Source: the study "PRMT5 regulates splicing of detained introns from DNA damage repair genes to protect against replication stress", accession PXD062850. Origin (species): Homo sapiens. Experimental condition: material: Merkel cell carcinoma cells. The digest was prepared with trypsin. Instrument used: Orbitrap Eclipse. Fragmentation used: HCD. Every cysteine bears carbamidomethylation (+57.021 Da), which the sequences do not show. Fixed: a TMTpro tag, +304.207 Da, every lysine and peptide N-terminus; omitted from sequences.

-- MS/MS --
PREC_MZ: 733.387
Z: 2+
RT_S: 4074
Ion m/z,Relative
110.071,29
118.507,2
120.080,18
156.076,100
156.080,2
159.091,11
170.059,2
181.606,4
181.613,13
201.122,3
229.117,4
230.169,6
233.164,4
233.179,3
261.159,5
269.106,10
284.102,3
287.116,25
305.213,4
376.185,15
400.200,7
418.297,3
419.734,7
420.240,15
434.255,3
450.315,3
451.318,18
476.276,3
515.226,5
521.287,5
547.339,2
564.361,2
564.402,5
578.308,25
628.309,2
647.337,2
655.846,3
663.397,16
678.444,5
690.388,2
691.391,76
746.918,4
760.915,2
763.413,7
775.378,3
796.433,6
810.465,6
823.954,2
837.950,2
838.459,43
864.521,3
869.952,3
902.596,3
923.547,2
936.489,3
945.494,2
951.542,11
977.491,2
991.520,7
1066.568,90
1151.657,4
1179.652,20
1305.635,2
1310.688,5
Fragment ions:
156.076 → y1
1066.568 → b7
691.391 → b4
838.459 → b5
110.071 → Imm-H
287.116 → y2
578.308 → b3
1179.652 → b8
120.080 → Imm-F
663.397 → a4
376.185 → internal FLD
420.240 → b1
951.542 → b6
269.106 → y2-H2O
400.200 → y3
810.465 → a5
261.159 → internal IF
1310.688 → b9
521.287 → b2
515.226 → y4
305.213 → intact tag
229.117 → internal LD
1151.657 → a8
233.164 → internal IF-CO
775.378 → y6
201.122 → internal LD-CO
628.309 → y5
923.547 → a6
Candidates, best first:
  DTGIFLDLMH (near certain)
Modifications: only the fixed ones | Monoisotopic mass: 1464.7607 Da | Explained intensity: 79% | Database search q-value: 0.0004 | Organism: Homo sapiens | Order not fixed by the main ion series: none